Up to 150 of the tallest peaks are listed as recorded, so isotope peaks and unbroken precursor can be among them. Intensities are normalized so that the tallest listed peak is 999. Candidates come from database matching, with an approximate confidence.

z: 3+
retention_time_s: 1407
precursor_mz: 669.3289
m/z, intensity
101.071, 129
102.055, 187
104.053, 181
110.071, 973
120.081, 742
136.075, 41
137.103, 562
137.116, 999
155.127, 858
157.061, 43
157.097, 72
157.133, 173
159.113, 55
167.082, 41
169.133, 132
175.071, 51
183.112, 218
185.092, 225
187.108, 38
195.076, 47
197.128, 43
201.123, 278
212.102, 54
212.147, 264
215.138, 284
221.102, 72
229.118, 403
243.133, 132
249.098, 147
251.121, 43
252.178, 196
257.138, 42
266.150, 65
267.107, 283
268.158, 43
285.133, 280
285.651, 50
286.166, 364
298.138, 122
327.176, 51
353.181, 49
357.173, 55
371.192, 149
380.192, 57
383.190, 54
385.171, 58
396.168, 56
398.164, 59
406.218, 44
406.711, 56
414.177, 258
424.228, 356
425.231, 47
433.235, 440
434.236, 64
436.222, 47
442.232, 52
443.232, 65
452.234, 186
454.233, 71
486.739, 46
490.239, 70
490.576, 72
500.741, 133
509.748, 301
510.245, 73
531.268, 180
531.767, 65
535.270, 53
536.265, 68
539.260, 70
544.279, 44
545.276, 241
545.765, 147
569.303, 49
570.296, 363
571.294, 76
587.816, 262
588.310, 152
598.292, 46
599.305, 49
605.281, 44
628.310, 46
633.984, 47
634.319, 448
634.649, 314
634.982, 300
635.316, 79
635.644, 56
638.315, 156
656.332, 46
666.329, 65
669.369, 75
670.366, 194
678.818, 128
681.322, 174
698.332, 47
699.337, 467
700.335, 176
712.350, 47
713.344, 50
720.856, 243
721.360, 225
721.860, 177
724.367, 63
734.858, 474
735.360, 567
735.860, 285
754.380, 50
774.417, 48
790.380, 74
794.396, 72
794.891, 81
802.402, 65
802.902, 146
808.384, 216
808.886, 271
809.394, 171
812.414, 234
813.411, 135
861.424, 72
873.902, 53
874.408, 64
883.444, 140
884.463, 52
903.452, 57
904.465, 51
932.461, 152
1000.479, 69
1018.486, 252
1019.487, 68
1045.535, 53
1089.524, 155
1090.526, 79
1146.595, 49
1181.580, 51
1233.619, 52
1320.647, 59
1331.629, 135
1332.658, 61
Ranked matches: {"LDSSPSVSSTLAAK[Label:13C(6)15N(2)]DDPDGK[Label:13C(6)15N(2)]": "90%"}
Cleavages seen: 14 of 19
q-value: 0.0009
Source protein: Treacle protein (TCOF1, Q13428)
Species: Homo sapiens
Residues whose order the peaks leave open: L1-D2, P5-V7, K14-D15
Peak identities: y(1) (155.127); y(2) (212.147); y(3) (327.176); y(4) (424.228); y(5) (539.260); y(7) (790.380); y(8) (861.424); y(9) (932.461); y(10) (1045.535); y(11) (1146.595); y(12) (1233.619); y(13) (1320.647); y(16)(2+) (802.402); b(2) (229.118); y(1)-H2O (137.116); y(4)-H2O (406.218); b(3)-H2O (298.138); b(4)-H2O (385.171); a(2) (201.123); y(4) 13C (425.231)

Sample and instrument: The biological material was derived from Homo sapiens. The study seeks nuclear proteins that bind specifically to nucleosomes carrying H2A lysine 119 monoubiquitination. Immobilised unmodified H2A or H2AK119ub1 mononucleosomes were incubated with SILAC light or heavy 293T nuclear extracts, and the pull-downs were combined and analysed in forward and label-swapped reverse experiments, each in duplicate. Experimental condition: strain: HEK293T; material: nuclear extract pull-down; extract: mononucleosome pull-down, in-gel digest; bait: H2AK119ub1 mononucleosome and unmodified H2A mononucleosome mixed. Enzyme used for proteolysis: trypsin. Acquisition details: instrument Q Exactive, fragmentation HCD.